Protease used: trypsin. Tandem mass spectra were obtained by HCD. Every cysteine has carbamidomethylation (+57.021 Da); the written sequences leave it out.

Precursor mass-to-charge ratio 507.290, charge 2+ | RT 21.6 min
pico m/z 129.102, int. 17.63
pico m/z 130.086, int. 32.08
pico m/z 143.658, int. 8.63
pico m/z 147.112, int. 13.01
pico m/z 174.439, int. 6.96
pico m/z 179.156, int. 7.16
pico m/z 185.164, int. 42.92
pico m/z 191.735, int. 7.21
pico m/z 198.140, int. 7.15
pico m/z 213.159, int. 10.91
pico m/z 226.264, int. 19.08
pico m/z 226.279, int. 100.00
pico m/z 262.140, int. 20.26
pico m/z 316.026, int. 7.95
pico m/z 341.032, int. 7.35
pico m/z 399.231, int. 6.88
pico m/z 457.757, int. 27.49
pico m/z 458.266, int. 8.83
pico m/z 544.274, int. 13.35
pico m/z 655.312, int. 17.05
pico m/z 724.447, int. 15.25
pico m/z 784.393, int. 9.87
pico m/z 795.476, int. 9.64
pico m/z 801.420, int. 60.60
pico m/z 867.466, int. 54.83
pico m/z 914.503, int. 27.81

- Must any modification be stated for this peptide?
  None to report.

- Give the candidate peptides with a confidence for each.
  VLTRPNADK, probability 99%

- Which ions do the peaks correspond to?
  [(147.112, "y1"), (262.140, "y2"), (544.274, "y5"), (801.420, "y7"), (914.503, "y8"), (457.757, "y8^2"), (213.159, "b2"), (867.466, "b8"), (129.102, "y1-H2O"), (130.086, "y1-NH3"), (784.393, "y7-NH3"), (185.164, "a2")]

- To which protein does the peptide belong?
  Prohibitin (CHLRE_02g088000v5, A8I8V6, Chlamydomonas reinhardtii), residues 104 to 112.

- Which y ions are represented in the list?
  y1, y2, y5, y7 and y8.

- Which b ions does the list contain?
  b2 and b8.

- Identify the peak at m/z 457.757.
  The annotation at m/z 457.757 is y8^2, which stands for the last 8 residues (LTRPNADK), charge 2+.